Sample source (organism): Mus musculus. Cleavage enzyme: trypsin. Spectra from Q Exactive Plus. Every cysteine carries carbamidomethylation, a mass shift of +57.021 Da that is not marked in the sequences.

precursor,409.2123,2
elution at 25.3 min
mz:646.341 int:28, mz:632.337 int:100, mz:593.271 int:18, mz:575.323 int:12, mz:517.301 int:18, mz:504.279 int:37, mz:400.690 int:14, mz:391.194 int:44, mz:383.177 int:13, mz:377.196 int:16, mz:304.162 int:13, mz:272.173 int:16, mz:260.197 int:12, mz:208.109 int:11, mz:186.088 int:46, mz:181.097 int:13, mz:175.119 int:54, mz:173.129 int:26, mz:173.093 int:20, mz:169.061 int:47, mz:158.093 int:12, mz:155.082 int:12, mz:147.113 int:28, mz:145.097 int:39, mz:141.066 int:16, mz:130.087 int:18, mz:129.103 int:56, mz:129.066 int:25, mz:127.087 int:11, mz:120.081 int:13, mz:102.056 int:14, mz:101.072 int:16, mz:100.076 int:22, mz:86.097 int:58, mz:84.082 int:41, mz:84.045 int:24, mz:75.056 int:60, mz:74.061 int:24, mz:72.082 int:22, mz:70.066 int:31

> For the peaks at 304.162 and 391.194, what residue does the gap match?
That is a gap of 87.032, so it matches serine (S) (residue mass 87.032).

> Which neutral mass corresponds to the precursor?
816.410 Da. Working: subtract the proton mass 1.00728 from the m/z, then multiply by 2.

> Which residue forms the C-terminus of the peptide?
Residue: arginine (R).

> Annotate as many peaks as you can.
y1 +R: 175.119
y2 +E: 304.162
y3 +S: 391.194
y4 +L: 504.279
y6 +GA: 632.337
b2 +GQ: 186.088
b2-NH3: 169.061
a2: 158.093
E-H2O immonium: 84.045
L/I immonium: 86.097
Q immonium: 101.072
E immonium: 102.056

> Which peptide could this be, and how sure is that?
1. GQGALSER, 99%